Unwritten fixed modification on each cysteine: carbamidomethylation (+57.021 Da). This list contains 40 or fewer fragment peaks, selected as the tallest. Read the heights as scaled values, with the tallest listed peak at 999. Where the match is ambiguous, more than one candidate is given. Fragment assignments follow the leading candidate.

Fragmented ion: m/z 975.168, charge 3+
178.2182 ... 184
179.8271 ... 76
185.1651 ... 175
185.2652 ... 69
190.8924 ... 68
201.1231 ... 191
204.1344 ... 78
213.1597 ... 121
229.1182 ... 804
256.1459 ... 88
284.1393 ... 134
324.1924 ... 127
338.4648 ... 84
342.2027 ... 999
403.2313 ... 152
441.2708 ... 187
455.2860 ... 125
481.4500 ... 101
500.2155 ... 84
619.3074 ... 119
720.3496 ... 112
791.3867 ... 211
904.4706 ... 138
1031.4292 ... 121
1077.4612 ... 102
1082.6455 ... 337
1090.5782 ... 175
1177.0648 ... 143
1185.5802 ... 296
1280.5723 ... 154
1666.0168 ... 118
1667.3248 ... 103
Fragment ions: y2 +GK (204.1344), y4 +AQ (403.2313), y6 +TD (619.3074), y7 +T (720.3496), y8 +A (791.3867), y9 +I (904.4706), y11 +SV (1090.5782), y21^2+ (1185.5802), b2 +VE (229.1182), b3 +L (342.2027), b4 +V (441.2708), y21-NH3^2+ (1177.0648), b3-H2O (324.1924), a2 (201.1231), internal LV-CO (185.1651), internal LV (213.1597), internal PW-CO (256.1459), internal PW (284.1393), internal ELVL (455.2860), internal PWTD (500.2155)
Potential peptides:
  VELVLPWTDNTHNWKSVIATTDAQGK (confidence 90%)
Formula: C131H203N35O41 | Share of listed intensity explained: 75% | Taxon: Flavobacterium johnsoniae | Observed mass: 2922.482 Da | Residues the ladder does not order: V1-E2, P6-K15, S16-V17, T21-D22, A23-Q24, G25-K26

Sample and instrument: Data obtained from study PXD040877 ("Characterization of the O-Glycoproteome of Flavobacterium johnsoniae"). Source organism: Flavobacterium johnsoniae UW101. Experimental condition: strain: UW101; extract: SDS-PAGE gel bands, trypsin digest. Proteins were proteolysed with trypsin. For these measurements the instrument was Orbitrap Fusion Lumos.